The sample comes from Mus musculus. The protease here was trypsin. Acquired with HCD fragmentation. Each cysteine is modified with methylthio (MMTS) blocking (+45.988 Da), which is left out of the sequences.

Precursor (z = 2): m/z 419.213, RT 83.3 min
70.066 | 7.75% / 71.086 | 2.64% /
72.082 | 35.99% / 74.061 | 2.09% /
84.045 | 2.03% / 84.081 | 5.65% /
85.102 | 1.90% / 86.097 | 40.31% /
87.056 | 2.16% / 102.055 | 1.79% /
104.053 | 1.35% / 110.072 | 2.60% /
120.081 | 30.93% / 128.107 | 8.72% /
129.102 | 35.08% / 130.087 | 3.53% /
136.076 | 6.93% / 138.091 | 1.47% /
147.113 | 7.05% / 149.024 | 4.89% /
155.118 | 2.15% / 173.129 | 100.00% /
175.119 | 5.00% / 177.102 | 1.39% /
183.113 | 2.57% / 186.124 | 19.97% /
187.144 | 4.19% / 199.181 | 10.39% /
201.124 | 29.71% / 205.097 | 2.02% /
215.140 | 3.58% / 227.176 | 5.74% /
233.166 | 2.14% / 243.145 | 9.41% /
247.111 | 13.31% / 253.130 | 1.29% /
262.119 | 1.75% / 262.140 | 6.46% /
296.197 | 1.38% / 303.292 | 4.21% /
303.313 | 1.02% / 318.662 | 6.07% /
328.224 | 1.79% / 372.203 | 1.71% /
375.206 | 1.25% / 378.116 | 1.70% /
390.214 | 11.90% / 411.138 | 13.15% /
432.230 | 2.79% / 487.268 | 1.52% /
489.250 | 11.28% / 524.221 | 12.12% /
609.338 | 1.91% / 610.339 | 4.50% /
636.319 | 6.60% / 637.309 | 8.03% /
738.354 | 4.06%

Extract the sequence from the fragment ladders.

Precursor m/z 419.213 at 2+ works out to 836.411 Da neutral mass.

The y ladder begins at 19.018 (water plus a proton) and is read from the C-terminus:
y1 147.113: +128.095 = K
y2 262.140: +115.027 = D
y3 411.138: +148.998 = C(+45.99)
y4 524.221: +113.083 = L/I
y5 637.309: +113.088 = L/I
y6 738.354: +101.045 = T
Interval from the last y ion to the full peptide (MH+): 99.06 = V

The peptide that matches is VTILCDK, with a calculated mass of 836.414 Da. Telling L from I takes more than these masses.

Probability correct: 99%
Interpreted peaks:
ion	m/z
Imm-V	72.08
Imm-T	74.06
Imm-K-NH3	84.08
Imm-L/I	86.10
y1-H2O	129.10
y1-NH3	130.09
y1	147.11
a2	173.13
b2-H2O	183.11
internal TI-CO	187.14
internal IL-CO	199.18
b2	201.12
internal TI	215.14
internal IL	227.18
y2	262.14
b3-H2O	296.20
internal TIL	328.22
internal LCD	378.12
y3	411.14
y4	524.22
y5	637.31
y6	738.35